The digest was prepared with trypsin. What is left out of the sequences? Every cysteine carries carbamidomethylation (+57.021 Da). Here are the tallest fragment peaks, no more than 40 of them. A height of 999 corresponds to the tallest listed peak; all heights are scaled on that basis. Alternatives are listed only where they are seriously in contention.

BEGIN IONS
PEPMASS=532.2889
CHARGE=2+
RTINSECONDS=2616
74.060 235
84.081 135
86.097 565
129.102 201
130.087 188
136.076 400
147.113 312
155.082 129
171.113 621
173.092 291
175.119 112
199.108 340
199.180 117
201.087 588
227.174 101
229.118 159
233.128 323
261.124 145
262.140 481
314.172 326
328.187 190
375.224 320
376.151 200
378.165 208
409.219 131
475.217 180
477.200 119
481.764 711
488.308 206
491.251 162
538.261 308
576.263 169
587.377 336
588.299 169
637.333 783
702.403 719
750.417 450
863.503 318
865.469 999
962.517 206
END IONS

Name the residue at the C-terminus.
K (lysine).

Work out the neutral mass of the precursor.
Applying (m/z − 1.00728) × 2 yields 1062.563 Da.

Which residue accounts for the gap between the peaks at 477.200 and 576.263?
The gap amounts to 99.063; the matching residue is valine (V) at residue mass 99.068.

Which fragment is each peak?
y1 147.113
y2 262.140
y3 375.224
y4 488.308
y5 587.377
y6 702.403
y7 865.469
y8 962.517
y8^2 481.764
b2 199.108
b4 477.200
b5 576.263
y1-18 129.102
y1-17 130.087
a1 74.060
a2 171.113
internal II-28 199.180
internal II 227.174
internal ID 229.118
internal PY-28 233.128
internal PY 261.124
internal DVI 328.187
internal PYD 376.151
internal YDV 378.165
internal PYDV 475.217
internal YDVI 491.251
imm. K-17 84.081
imm. L/I 86.097
imm. Y 136.076

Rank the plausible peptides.
1) TPYDVIIDK: 99%

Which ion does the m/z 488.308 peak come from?
m/z 488.308 corresponds to y4, i.e. the last 4 residues (IIDK), charge 1+.

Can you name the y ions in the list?
y1, y2, y3, y4, y5, y6, y7 and y8.

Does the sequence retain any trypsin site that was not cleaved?
No.